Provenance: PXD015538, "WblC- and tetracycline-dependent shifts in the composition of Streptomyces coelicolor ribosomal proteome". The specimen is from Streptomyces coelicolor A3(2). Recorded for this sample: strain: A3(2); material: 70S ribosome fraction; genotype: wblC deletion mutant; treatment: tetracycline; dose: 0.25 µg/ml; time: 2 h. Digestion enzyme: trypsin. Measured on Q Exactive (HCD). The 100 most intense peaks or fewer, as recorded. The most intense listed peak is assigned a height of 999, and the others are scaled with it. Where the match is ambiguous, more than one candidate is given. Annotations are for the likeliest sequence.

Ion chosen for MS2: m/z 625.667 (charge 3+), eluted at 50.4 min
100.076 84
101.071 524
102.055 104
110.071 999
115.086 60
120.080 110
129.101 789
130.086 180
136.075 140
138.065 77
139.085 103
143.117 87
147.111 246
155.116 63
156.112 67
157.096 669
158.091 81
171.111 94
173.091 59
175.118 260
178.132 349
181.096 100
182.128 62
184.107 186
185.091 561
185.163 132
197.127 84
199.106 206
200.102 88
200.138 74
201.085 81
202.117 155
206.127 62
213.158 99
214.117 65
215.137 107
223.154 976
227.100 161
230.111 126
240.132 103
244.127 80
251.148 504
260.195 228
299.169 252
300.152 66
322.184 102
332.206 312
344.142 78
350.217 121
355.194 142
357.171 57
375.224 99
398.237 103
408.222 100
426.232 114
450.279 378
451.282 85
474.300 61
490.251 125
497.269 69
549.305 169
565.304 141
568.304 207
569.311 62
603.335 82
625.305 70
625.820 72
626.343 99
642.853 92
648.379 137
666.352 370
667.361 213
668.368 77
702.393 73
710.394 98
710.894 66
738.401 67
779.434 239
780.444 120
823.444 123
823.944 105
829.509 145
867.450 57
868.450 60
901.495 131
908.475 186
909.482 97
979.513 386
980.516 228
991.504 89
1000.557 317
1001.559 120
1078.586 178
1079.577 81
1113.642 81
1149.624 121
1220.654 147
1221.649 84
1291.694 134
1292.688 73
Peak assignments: y1 = 175.118; y2 = 322.184; y3 = 450.279; y4 = 565.304; y5 = 666.352; y6 = 779.434; y7 = 908.475; y8 = 979.513; y9 = 1078.586; y10 = 1149.624; y11 = 1220.654; y12 = 1291.694; y13++ = 710.394; y15++ = 823.444; b2 = 230.111; y1-NH3 = 158.091; a1 = 101.071; a2 = 202.117; a3 = 299.169; internal AAA = 214.117; internal VAE = 300.152; internal PEK = 355.194; internal PEKA = 426.232; internal PEKAA = 497.269; internal PEKAAA = 568.304; imm(E) = 102.055; imm(F) = 120.080; y3 iso1 = 451.282; internal PEKAAA iso1 = 569.311; y13++ iso1 = 710.894; y6 iso1 = 780.444; y15++ iso1 = 823.944; y7 iso1 = 909.482; y8 iso1 = 980.516; y11 iso1 = 1221.649; y12 iso1 = 1292.688
Best hit: [Carbamidomethyl]-ATPEKAAAVAELTDKFR
Confidence: fair, 75%
Runners-up: anything else [speculative, 25%]
Observed mass: 1873.979 Da